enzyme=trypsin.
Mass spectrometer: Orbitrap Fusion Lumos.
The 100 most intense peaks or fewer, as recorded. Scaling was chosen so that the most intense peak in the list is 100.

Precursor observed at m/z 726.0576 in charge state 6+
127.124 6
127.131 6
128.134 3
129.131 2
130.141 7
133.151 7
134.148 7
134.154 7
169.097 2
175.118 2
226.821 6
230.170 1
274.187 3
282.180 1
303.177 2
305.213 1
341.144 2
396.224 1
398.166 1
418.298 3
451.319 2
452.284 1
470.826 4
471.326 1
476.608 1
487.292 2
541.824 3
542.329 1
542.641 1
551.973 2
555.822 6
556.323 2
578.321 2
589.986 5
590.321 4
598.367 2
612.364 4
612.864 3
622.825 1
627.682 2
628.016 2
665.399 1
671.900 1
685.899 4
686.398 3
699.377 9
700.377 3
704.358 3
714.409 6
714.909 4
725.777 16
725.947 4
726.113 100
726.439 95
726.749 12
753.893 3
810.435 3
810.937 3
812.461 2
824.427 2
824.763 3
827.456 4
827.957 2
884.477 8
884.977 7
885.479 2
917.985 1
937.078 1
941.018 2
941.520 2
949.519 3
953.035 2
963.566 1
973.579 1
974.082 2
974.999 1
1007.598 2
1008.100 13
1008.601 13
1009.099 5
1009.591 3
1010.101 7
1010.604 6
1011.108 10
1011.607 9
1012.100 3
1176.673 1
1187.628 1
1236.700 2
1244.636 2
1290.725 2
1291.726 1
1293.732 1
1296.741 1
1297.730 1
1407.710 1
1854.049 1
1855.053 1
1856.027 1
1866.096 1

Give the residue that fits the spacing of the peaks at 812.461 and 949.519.
Taking the difference yields 137.058, in agreement with histidine (H), residue mass 137.059.

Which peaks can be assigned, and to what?
175.12: y1+ +R
303.18: y2+ +Q
699.38: y6+
812.46: y7+ +L
949.52: y8+ +H
1187.63: y10+ +HT
1244.64: y11+ +G
622.83: y11++
1407.71: y12+ +Y
704.36: y12++
753.89: y13++ +V
810.44: y14++ +L
824.43: y22+++
418.30: b1+ +(+304.21)-L
973.58: b6+
487.29: b6++
555.82: b7++ +H
612.36: b8++ +L
685.90: b9++ +F
714.41: b10++ +G
476.61: b10+++
827.46: b12++ +PE
551.97: b12+++
884.48: b13++ +N
589.99: b13+++
941.02: b14++ +L
627.68: b14+++
169.10: internal PA
282.18: internal LPA
341.14: internal PEN
396.22: internal NLPA
398.17: internal GPEN
305.21: whole tag
127.12: tag reporter
127.13: tag reporter
128.13: tag reporter
129.13: tag reporter
130.14: tag reporter
133.15: tag reporter
134.15: tag reporter
134.15: tag reporter
556.32: b7++ M+1
590.32: b13+++ M+1
612.86: b8++ M+1
628.02: b14+++ M+1
686.40: b9++ M+1
700.38: y6+ M+1
714.91: b10++ M+1
810.94: y14++ M+1
824.76: y22+++ M+1
827.96: b12++ M+1
884.98: b13++ M+1
885.48: b13++ M+2
941.52: b14++ M+1

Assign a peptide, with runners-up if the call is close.
(+304.21)-LFLTHGHLFGPENLPALNQNDVLVYGHTHLPVAEQR - 99%

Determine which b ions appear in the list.
b1, b6, b7, b8, b9, b10, b12, b13 and b14.

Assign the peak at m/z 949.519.
m/z 949.519 represents y8+, namely the last 8 residues (HLPVAEQR), charge 1+.